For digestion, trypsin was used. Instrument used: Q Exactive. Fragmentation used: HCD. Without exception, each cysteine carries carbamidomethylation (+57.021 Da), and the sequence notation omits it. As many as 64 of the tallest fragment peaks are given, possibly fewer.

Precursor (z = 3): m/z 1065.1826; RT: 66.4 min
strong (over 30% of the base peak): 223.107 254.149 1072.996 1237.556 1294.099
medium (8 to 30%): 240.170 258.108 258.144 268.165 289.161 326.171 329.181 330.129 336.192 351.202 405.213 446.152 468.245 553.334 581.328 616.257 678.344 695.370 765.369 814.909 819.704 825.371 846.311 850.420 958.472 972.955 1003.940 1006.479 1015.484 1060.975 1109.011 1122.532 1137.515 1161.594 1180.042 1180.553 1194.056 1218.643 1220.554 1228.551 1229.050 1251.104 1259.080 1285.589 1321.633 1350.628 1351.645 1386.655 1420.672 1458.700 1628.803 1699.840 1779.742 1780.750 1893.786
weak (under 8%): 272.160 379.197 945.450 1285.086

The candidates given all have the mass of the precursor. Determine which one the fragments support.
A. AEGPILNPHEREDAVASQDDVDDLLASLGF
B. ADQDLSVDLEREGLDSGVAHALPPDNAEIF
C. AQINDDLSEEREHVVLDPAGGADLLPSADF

A fits best. The b and y ion matches total 19 for A, 0 for B and 1 for C.

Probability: 0.99
Ions assigned: b(23)^2 (1237.556), b(24)^2 (1294.099), y(2) (223.107), b(20)^2 (1072.996), int LAS-18 (254.149), b(15) (1628.803), b(22)^2+i (1180.553), b(15)^2 (814.909), b(23)-17^2 (1229.050), b(24)-17^2 (1285.589), b(16)^2 (850.420), b(25)^2 (1350.628), b(21)^2 (1122.532), b(7)-17 (678.344), b(27)-18^2 (1420.672), b(19)^2 (1015.484), y(3) (336.192), b(16) (1699.840), b(13) (1458.700), int AVAS (329.181), int DDV (330.129), b(22)^2 (1180.042), b(14)^2 (765.369), b(3) (258.108), b(23)-18^2 (1228.551), y(4)-18 (405.213), b(5) (468.245), int VAS (258.144), b(6) (581.328), int GPI (268.165), b(7) (695.370), a(6) (553.334), b(19)-18^2 (1006.479), int SQDD (446.152), b(24)-18^2 (1285.086), int LAS (272.160)